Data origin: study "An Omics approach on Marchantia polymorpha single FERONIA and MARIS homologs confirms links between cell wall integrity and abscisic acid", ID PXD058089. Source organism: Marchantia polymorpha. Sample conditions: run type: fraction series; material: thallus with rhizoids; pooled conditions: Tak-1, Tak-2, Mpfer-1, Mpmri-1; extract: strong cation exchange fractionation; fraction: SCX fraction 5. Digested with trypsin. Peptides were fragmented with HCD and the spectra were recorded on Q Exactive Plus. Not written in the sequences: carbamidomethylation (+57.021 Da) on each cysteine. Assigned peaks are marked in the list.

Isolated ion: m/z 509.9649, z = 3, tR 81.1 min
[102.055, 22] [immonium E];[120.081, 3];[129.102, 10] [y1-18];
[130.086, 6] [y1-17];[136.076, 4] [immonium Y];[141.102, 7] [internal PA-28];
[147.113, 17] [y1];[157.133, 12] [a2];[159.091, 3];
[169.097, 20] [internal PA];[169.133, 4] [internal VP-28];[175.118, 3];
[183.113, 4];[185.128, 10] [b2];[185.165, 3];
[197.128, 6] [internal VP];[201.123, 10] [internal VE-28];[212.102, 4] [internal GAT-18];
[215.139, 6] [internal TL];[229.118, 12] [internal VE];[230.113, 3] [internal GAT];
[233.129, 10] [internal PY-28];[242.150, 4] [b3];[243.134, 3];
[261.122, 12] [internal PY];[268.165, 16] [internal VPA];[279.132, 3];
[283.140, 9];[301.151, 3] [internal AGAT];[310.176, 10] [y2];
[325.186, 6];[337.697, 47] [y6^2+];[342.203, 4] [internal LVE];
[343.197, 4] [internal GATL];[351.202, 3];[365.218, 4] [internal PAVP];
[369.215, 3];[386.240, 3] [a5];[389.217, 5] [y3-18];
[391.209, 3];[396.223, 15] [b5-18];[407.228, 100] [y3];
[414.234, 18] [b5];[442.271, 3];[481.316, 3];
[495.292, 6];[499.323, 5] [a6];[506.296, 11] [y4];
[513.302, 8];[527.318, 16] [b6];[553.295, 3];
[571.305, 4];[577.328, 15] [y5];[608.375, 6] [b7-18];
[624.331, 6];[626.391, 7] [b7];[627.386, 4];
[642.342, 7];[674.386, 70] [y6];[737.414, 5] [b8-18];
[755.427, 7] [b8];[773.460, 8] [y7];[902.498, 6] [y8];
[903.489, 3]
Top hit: IAGATLVEVPAVPYK
Match confidence: fairly high, 95%
Modifications: none | Elemental formula: C72H118N16O20 | Calculated monoisotopic mass: 1526.8708 Da | Intensity explained: 86% | Cleavages seen: 12 of 14 | Precursor neutral mass: 1526.873 Da | Residues whose order the peaks leave open: I1-A2, A4-T5